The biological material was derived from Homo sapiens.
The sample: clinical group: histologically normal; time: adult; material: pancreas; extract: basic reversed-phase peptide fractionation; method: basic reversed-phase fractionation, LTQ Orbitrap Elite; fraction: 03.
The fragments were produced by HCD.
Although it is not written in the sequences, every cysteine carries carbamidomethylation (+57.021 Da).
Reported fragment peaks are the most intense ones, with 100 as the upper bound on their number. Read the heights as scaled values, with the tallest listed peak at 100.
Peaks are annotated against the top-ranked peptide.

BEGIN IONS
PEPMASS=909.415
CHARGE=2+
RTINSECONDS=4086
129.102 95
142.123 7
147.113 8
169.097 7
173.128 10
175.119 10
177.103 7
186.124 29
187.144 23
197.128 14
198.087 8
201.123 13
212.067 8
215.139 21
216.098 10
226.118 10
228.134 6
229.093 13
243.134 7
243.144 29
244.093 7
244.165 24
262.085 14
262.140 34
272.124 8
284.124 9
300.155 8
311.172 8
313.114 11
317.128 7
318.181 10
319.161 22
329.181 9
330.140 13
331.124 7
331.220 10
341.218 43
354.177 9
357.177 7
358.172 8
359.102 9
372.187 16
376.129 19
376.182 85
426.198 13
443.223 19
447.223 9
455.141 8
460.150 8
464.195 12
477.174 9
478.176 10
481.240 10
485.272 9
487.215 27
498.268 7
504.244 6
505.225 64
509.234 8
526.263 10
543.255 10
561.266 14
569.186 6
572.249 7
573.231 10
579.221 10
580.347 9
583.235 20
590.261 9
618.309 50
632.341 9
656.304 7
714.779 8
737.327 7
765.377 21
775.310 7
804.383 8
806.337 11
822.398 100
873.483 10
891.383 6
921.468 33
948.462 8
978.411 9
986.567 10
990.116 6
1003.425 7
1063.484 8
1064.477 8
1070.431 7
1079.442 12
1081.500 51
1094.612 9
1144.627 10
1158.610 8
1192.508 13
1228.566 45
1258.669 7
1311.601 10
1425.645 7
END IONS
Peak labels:
  186.124 int(GK)
  187.144 a2
  197.128 b2-H2O
  198.087 int(TN-H2O)
  215.139 b2
  216.098 int(TN)
  229.093 int(NN)
  243.134 int(LE)
  243.144 int(GGK)
  244.093 int(EGG)
  262.085 int(NM[+15.9949])
  262.140 y2
  300.155 int(LEG)
  311.172 b3-H2O
  317.128 int(CVG)
  318.181 int(GFL)
  319.161 y3
  329.181 b3
  330.140 int(TNN)
  357.177 int(LEGG)
  358.172 y4-H2O
  372.187 int(EGGK)
  376.129 int(NNM[+15.9949])
  376.182 y4
  426.198 b4-NH3
  443.223 b4
  447.223 int(GFLE)
  455.141 int(M[+15.9949]FC)
  464.195 int(FCVG)
  477.174 int(TNNM[+15.9949])
  487.215 y5-H2O
  505.225 y5
  526.263 b5-CH4SO
  569.186 int(NM[+15.9949]FC)
  572.249 b5-H2O
  573.231 b5-NH3
  590.261 b5
  618.309 y6
  737.327 b6
  765.377 y7
  804.383 y8-H2O
  822.398 y8
  921.468 y9
  978.411 b8-H2O
  1063.484 y10-H2O
  1064.477 y10-NH3
  1081.500 y10
  1228.566 y11
  1311.601 y12-CH4SO
  1425.645 y13-CH4SO
Suggested sequence: ITNNM[+15.9949]FCVGFLEGGKD (prob. 0.99)
Mods: oxidation on M5
Calculated monoisotopic mass: 1816.8124 Da
Matched intensity: 63%
Cleavages seen: 13 of 15
Protein's organism: Homo sapiens